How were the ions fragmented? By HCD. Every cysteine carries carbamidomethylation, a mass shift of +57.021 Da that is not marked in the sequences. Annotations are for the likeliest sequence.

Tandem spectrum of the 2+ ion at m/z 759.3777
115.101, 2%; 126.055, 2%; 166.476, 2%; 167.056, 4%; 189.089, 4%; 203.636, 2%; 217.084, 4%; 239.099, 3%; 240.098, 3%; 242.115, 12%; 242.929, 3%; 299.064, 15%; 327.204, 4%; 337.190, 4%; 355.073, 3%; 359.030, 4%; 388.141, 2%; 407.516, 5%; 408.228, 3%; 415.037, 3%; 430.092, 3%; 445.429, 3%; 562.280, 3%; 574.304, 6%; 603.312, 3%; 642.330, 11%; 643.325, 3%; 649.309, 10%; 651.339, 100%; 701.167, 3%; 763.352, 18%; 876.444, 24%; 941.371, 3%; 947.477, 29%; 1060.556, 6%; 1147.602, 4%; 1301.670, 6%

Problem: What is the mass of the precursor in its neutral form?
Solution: 1516.741 Da, obtained as 2 × (m/z − 1.00728).

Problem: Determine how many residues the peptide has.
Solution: Number of residues: 14.

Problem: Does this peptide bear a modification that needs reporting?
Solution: No modification to report.

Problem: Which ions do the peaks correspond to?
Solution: 562.28 [y_4], 649.31 [y_5], 763.35 [y_6], 876.44 [y_7], 947.48 [y_8], 1060.56 [y_9], 1147.60 [y_10], 574.30 [y_10++], 1301.67 [y_12], 651.34 [y_12++], 217.08 [b_2], 642.33 [y_12-H2O++], 189.09 [a_2], 242.12 [int PGS]

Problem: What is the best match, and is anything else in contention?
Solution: SEPGSIALNSYHSR [0.99]

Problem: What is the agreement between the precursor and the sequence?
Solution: Expected m/z 759.3708; deviation +9.1 ppm.

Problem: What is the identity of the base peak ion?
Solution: The ion observed at m/z 651.339 is y_12++. It represents the last 12 residues (PGSIALNSYHSR), charge 2+.

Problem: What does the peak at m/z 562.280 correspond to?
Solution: m/z 562.280 = y_4; the last 4 residues (YHSR), charge 1+.

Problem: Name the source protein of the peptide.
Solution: Interferon gamma receptor 1 (IFNGR1, P15260), residues 387 to 400.